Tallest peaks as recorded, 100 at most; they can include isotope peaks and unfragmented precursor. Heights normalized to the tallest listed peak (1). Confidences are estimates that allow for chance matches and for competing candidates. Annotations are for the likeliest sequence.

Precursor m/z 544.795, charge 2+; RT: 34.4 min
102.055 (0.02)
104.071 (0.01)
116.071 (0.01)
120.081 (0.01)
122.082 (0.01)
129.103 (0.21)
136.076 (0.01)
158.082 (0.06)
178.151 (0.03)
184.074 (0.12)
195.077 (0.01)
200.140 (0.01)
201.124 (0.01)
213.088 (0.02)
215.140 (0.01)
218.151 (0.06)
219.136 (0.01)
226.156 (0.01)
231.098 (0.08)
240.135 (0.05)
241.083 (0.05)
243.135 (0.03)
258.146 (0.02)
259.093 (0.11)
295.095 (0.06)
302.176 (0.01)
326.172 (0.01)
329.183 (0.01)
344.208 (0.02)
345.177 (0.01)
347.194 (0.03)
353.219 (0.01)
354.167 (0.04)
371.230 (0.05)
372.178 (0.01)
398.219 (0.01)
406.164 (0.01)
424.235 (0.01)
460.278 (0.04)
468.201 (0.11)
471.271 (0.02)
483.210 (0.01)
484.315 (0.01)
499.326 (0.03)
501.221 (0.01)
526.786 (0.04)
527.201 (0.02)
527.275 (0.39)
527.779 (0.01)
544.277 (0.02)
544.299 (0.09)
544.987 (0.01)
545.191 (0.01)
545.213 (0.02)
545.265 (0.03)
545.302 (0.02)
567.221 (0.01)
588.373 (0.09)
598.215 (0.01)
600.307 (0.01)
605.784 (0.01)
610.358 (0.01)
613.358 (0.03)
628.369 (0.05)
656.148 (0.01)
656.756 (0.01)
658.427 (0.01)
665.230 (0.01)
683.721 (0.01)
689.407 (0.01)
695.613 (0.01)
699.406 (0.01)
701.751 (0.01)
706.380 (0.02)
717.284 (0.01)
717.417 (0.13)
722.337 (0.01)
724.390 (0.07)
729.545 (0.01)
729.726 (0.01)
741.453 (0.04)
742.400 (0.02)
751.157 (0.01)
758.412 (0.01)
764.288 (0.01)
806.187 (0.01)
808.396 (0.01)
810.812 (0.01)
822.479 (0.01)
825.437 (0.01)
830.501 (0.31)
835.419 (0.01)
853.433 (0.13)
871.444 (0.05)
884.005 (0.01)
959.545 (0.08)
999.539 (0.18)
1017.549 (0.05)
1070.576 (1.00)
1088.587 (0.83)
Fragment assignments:
m/z 102.055: a1
m/z 200.140: y2-H2O
m/z 201.124: y2-NH3
m/z 218.151: y2
m/z 231.098: a2
m/z 241.083: b2-H2O
m/z 259.093: b2
m/z 329.183: y3-H2O
m/z 347.194: y3
m/z 353.219: int(LEK-H2O)
m/z 354.167: b3-H2O
m/z 371.230: int(LEK)
m/z 372.178: b3
m/z 460.278: y4
m/z 471.271: y8-H2O²⁺
m/z 483.210: b4-H2O
m/z 484.315: int(LEKI)
m/z 499.326: int(KIEK)
m/z 501.221: b4
m/z 588.373: y5
m/z 699.406: y6-H2O
m/z 717.417: y6
m/z 724.390: b6-H2O
m/z 742.400: b6
m/z 830.501: y7
m/z 853.433: b7-H2O
m/z 871.444: b7
m/z 959.545: y8
m/z 999.539: b8
m/z 1088.587: precursor
Best hit: EELEKIEKA
Estimated probability: 0.99
Modifications: none | Molecular formula: C47H81N11O18 | Calculated monoisotopic mass: 1087.5761 Da | Explained intensity: 46% | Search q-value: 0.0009 | Source protein: U3 small nucleolar RNA-associated protein 14 homolog A (UTP14A, Q9BVJ6) | Measured neutral mass: 1087.575 Da | Order taken from the database: none

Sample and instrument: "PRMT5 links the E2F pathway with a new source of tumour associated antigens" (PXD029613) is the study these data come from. Material from Homo sapiens was analysed. Sample conditions: strain: HCT116; material: colon cancer cells. The peptides were analyzed without enzymatic digestion. Mass spectrometer used: Orbitrap Fusion Lumos.